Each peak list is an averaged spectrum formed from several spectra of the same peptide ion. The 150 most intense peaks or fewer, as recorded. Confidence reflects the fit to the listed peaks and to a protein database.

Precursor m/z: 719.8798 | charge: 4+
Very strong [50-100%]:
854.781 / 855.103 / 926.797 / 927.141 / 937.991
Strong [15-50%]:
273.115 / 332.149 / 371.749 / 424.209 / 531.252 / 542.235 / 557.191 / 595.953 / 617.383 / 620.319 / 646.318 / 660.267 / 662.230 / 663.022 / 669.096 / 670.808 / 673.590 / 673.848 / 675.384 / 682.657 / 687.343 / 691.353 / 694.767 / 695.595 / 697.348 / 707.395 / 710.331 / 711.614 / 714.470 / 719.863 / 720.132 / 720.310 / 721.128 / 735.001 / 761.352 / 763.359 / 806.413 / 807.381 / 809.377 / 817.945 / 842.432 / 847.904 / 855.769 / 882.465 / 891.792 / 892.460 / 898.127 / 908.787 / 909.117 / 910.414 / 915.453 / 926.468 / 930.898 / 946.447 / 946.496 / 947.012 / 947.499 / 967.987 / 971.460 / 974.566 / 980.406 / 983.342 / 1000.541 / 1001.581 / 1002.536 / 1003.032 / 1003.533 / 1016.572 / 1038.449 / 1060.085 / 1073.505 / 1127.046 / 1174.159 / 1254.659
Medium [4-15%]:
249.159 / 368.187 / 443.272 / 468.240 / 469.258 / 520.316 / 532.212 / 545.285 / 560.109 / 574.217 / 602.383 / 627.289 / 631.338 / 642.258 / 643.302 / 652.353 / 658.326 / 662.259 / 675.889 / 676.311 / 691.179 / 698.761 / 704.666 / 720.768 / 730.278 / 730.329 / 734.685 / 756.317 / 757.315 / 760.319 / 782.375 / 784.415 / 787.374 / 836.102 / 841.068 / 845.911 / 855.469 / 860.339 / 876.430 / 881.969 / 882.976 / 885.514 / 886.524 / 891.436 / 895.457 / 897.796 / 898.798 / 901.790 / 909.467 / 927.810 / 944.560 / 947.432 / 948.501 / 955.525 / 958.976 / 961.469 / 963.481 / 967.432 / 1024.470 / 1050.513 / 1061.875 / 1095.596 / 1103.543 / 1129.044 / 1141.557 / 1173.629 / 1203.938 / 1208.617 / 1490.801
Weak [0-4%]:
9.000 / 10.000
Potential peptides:
  VSQGC[Carbamidomethyl]IDLLQEFHHLVDGNIELLVK - 90%
Monoisotopic mass: 2875.4902 Da; Bonds covered: 8 of 24
Labelled peaks: y8²⁺ (443.272), b5 (532.212), b6-H2O (627.289), y12²⁺ (675.384), y12²⁺ M+1 (675.889), y6 (714.470), p⁴⁺ (719.863), b7 (760.319), y15²⁺ (881.969), y15²⁺ M+1 (882.465), y15²⁺ M+2 (882.976), y24³⁺ (926.468), y24³⁺ M+1 (926.797), y24³⁺ M+2 (927.141), y17²⁺ (1002.536), y17²⁺ M+1 (1003.032), y17²⁺ M+2 (1003.533)

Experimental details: Sampled organism(s): Zea mays. Precursor fragmentation: CID.